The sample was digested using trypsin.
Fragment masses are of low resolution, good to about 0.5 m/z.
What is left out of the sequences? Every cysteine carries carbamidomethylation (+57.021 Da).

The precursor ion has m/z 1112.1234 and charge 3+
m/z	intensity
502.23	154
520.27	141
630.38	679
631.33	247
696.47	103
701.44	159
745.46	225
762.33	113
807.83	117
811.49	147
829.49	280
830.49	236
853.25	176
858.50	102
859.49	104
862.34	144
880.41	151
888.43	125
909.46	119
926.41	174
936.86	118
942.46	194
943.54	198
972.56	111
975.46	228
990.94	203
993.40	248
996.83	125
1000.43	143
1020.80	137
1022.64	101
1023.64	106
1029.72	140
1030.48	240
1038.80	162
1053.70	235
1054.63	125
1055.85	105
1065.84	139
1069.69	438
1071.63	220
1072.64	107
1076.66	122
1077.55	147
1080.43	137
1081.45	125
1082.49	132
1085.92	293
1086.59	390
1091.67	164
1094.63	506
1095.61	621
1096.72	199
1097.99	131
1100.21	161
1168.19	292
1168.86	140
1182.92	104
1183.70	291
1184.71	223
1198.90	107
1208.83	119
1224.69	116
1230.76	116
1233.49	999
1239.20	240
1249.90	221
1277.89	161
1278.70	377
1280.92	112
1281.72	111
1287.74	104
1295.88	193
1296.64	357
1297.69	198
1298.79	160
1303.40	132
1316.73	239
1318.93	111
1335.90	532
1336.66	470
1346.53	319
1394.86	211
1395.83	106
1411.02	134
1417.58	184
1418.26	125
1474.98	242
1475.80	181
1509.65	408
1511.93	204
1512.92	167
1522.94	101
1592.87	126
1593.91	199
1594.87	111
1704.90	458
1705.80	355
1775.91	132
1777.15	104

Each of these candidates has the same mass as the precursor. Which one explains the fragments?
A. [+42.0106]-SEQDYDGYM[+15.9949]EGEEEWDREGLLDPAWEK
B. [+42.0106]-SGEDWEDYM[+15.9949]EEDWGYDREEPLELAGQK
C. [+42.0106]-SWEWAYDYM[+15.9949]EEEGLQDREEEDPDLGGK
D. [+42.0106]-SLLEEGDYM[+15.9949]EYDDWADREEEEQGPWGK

Answer: A
Match counts for b and y ions: 19 for A, 3 for B, 9 for C and 5 for D.

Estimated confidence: very strong
What each peak is: b4 = 502.23, y5 = 630.38, y5 13C = 631.33, y6 = 745.46, b6-18 = 762.33, y13^2+ = 807.83, y7 = 858.50, y15^2+ = 936.86, b8 = 1000.43, y18^2+ = 1094.63, y19^2+ = 1168.19, b20^2+ = 1239.20, y20^2+ = 1249.90, y11-17 = 1296.64, y11-17 13C = 1297.69, y22^2+ = 1335.90, y24^2+ = 1474.98